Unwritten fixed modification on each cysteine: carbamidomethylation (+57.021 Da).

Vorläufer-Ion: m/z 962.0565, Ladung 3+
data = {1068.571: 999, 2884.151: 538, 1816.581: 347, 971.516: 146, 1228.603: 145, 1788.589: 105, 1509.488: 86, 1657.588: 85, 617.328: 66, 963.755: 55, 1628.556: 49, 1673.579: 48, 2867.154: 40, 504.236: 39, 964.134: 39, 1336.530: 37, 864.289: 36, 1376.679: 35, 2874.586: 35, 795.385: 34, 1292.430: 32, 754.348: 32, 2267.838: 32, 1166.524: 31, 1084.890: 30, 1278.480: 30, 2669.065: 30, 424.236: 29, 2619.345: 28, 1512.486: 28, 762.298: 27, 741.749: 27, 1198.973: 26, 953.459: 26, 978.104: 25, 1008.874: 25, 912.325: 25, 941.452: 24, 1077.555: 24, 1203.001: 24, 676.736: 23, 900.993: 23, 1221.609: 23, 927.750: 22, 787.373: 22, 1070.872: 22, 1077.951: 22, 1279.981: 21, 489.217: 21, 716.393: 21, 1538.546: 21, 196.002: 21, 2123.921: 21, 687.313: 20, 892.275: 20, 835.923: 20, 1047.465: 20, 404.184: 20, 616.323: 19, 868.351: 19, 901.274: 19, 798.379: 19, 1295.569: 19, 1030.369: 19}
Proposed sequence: SQLCEDHCM[Oxidation]DGCFCPPGTVLDDVR [99%]
Mods: oxidation on M9
Elemental formula: C115H178N34O43S5
Theoretical neutral mass: 2883.1391 Da
Precursor error: +3.0 ppm
Source protein: Mucin-2 (Muc5b, E9Q5I3)
Peak assignments: y4 504.24; y5 617.33; y6 716.39; y9 971.52; y10 1068.57; y11 1228.60; y21^2 1278.48; y22 2669.07; b4 489.22; b8 1030.37; b10 1292.43; b12 1509.49; b14 1816.58; b18^2 1084.89; b19 2267.84; a14 1788.59; precursor 2884.15

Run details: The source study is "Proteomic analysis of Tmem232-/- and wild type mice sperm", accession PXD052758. This one is from Mus musculus. The study asks how loss of the transmembrane protein TMEM232 causes immotile, malformed sperm and male infertility in mice. Sperm from caudal epididymides of three Tmem232 knockout and three wild-type adult mice were compared by TMT-labelled quantitative proteomics. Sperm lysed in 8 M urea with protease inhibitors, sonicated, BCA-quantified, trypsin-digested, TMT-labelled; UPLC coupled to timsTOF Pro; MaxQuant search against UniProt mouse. Conditions of this sample: material: sperm from caudal epididymis; time: 8 weeks old; multiplexed genotypes: Tmem232 knockout and wild type. Protein cleavage by trypsin. Recorded on timsTOF Pro. Charge deconvolution was applied to those fragments whose charge was readable.